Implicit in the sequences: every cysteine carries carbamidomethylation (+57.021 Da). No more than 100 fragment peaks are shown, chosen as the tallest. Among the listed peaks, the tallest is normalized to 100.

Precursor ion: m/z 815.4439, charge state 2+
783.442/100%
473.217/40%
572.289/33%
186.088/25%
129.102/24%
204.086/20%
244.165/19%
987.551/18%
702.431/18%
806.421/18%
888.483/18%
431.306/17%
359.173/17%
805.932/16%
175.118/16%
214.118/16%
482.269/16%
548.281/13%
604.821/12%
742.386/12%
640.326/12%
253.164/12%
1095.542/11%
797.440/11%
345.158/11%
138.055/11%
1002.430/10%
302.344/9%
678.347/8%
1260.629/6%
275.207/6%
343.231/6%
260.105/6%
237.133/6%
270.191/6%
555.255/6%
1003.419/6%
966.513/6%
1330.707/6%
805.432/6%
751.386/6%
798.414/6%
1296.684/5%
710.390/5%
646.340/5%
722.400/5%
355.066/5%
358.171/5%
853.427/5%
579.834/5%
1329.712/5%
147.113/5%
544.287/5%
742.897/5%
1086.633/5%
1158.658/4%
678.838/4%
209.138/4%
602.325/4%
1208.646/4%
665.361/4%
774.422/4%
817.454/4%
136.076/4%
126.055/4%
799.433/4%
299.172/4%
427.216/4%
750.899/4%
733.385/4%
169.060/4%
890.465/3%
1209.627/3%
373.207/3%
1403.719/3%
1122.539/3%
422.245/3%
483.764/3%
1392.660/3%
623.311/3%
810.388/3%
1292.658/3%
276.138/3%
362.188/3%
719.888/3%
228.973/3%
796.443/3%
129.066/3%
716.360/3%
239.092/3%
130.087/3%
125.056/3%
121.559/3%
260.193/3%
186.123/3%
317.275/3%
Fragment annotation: y1 +K at 147.113; y2 +K at 275.207; y3 +M(ox) at 422.245; b2 +IR at 270.191; b4 +PD at 482.269; b6 +YA at 716.360; b7 +H at 853.427; b7++ at 427.216; b8 +I at 966.513; b8++ at 483.764; b9 +E at 1095.542; b9++ at 548.281; b10 +L at 1208.646; b10++ at 604.821; b11++ +M(ox) at 678.347; b12++ +K at 742.386; y1-H2O at 129.102; y1-NH3 at 130.087; y10-H2O++ at 623.311; y11-CH4SO at 1296.684; b2-NH3 at 253.164; b12-H2O++ at 733.385; p-CH4SO++ at 783.442; immonium Y at 136.076
Peptide matches: {"IRPDYAHIELM(ox)KK": 0.99}
Modified residues: oxidation on M11
Formula: C73H120N20O20S
Explained intensity: 32%
Backbone bonds with an ion: 9 of 12
Neutral mass: 1628.873 Da

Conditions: Peptides were produced with trypsin as the protease.